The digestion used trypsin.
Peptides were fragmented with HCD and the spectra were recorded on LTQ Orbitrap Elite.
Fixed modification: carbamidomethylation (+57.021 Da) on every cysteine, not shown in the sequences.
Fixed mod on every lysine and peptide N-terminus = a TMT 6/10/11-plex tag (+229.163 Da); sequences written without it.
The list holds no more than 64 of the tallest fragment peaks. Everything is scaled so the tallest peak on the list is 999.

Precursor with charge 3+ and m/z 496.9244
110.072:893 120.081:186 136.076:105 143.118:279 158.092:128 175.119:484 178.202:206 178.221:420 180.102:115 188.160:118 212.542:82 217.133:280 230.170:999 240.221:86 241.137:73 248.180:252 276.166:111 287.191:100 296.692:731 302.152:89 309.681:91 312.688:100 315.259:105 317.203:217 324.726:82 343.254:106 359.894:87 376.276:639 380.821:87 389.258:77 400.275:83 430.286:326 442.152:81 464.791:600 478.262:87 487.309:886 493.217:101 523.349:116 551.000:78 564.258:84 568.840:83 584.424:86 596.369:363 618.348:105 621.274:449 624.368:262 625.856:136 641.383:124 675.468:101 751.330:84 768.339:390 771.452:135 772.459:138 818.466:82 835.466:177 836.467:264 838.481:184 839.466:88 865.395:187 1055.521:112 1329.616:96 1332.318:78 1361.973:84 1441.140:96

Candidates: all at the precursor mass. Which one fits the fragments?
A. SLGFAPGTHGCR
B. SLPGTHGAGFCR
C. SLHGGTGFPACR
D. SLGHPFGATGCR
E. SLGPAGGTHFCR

D fits best.

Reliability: very strong, 99%
Fragment matches: 175.12 [y1]; 493.22 [y4]; 564.26 [y5]; 621.27 [y6]; 768.34 [y7]; 865.40 [y8]; 317.20 [b1]; 430.29 [b2]; 487.31 [b3]; 624.37 [b4]; 312.69 [b4^2]; 158.09 [y1-NH3]; 751.33 [y7-NH3]; 596.37 [a4]; 302.15 [int(PFG)]; 110.07 [imm. H]; 120.08 [imm. F]; 230.17 [intact tag]